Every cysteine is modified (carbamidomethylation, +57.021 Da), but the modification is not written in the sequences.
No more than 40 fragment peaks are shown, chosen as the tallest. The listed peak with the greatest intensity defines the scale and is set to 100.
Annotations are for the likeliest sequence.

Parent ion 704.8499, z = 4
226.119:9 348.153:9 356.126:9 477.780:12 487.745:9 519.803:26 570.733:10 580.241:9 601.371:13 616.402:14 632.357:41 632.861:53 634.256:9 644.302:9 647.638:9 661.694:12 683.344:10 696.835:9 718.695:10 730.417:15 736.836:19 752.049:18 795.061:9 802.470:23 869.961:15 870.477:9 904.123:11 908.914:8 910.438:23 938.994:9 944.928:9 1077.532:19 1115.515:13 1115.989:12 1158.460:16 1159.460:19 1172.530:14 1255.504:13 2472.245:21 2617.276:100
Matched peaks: y5 at 616.402, y7 +AD at 802.470, y9++ +HV at 519.803, y11++ +PQ at 632.357, y13++ +PV at 730.417, y20+++ at 795.061, y22 +FS at 2617.276, y11++ 13C at 632.861
ID: AQFSMVYDHYDPVPQHVADEVIKK
Conf.: 90%
PTMs: none | Formula: C128H190N32O38S | Theoretical neutral mass: 2815.3640 Da | Precursor error: +2.3 ppm | Cleavages seen: 7 of 23 | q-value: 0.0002 | Protein's organism: Caulobacter vibrioides | Measured neutral mass: 2815.370 Da

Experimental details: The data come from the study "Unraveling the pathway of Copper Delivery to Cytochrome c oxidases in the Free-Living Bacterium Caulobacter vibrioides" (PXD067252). The sample was prepared from Caulobacter vibrioides NA1000. Sample conditions: strain: NA1000; material: whole cells. Protease: trypsin. The peptides were measured on timsTOF Pro.